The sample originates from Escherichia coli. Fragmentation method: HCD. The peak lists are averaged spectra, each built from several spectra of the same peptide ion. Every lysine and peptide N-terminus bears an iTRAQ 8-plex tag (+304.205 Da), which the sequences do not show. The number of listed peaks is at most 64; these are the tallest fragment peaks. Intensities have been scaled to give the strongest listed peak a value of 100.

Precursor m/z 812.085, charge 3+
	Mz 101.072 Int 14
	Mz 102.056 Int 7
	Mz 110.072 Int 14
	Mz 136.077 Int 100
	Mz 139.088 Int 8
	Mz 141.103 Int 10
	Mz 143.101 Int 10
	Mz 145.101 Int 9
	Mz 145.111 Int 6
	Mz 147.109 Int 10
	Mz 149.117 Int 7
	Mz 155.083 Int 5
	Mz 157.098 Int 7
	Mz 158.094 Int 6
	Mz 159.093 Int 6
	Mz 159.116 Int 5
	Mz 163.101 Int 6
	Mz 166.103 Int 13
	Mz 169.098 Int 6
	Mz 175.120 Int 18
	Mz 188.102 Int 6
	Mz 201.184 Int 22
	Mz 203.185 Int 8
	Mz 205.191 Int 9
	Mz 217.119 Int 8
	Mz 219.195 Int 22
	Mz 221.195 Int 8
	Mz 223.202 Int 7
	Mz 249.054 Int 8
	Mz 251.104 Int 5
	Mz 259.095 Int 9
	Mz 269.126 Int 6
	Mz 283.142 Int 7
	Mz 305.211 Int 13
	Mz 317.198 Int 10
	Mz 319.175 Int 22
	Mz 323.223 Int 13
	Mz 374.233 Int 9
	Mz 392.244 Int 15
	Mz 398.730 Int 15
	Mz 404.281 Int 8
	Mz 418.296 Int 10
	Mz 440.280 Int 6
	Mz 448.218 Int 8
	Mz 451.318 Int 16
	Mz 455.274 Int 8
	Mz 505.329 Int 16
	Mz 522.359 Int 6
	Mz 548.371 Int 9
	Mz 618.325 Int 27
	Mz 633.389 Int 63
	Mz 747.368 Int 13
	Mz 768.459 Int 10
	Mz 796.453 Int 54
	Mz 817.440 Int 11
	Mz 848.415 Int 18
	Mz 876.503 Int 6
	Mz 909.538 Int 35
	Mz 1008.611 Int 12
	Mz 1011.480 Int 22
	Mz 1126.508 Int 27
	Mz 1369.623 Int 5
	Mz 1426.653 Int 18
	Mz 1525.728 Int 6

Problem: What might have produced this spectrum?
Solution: SLQYLVGGSVDYTEGLEGSR
How sure: confident, 99%

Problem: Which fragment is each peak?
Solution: 136.077 Y immonium, 633.389 b3, 796.453 b4, 909.538 b5, 618.325 y6, 1126.508 y10, 319.175 y3, 1011.480 y9, 1426.653 y14, 848.415 y8, 175.120 y1, 505.329 b2, 392.244 b1, 101.072 Q immonium, 305.211 tag ion, 747.368 y7, 1008.611 b6, 768.459 a4, 448.218 y4, 102.056 E immonium, 157.098 internal VG, 1525.728 y15, 158.094 y1-NH3, 1369.623 y13

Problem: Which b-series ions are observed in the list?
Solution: b1, b2, b3, b4, b5 and b6.

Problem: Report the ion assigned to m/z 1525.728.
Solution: Assignment for m/z 1525.728: y15, i.e. the last 15 residues (VGGSVDYTEGLEGSR), charge 1+.

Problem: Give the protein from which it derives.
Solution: Iron-sulfur cluster insertion protein ErpA (erpA, P0ACC3), residues 75 to 94.